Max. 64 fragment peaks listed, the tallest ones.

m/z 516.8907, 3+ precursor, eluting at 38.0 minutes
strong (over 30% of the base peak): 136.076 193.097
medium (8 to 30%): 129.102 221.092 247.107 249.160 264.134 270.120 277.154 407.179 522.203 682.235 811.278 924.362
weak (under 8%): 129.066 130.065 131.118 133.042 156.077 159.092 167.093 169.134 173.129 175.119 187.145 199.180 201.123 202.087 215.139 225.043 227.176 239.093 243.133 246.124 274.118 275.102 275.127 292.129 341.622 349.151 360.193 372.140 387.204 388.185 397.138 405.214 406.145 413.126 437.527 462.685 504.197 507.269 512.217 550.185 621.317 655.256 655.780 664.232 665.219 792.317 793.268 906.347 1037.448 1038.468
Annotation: 136.08 imm Y, 193.10 a(2), 249.16 int YI-28, 924.36 y(8), 270.12 y(3), 682.24 y(6), 811.28 y(7), 407.18 y(4), 264.13 int YQ-28, 221.09 b(2), 277.15 int YI, 522.20 y(5), 292.13 int YQ, 793.27 y(7)-18, 462.69 y(8)^2+, 215.14 int LE-28, 199.18 int IL-28, 349.15 b(3), 243.13 int LE, 397.14 y(7)-18^2+, 1037.45 y(9), 405.21 int QYI, 906.35 y(8)-18, 275.13 int HH, 341.62 y(6)^2+, 655.78 y(11)-18^2+, 133.04 imm C(cam), 512.22 b(4), 664.23 y(6)-18, 227.18 int IL, 504.20 y(5)-18, 406.15 y(7)^2+, 550.19 int C[+57.0215]DHH, 413.13 int C[+57.0215]DH
Hits:
1) GYQYILEC[+57.0215]DHHGG (0.99)
Mods: carbamidomethylation on C8 | Molecular formula: C67H93N19O22S | Calculated monoisotopic mass: 1547.6463 Da | Precursor error: +2.5 ppm | Intensity explained: 79% | Bonds covered: 9 of 12 | Organism: Homo sapiens | Specificity: one end was not made by the enzyme | Order not shown by the fragments: G1-Y2, H11-G13

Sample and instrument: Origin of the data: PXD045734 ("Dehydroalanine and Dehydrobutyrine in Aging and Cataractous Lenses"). The sample was sourced from Homo sapiens. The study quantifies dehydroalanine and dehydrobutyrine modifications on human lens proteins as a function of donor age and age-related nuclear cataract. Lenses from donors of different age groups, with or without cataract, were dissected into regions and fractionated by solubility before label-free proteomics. Conditions of this sample: material: lens fiber cells; extract: urea-insoluble fraction; lens region: inner nucleus. Protease: trypsin. Instrument: Q Exactive; fragmentation: HCD.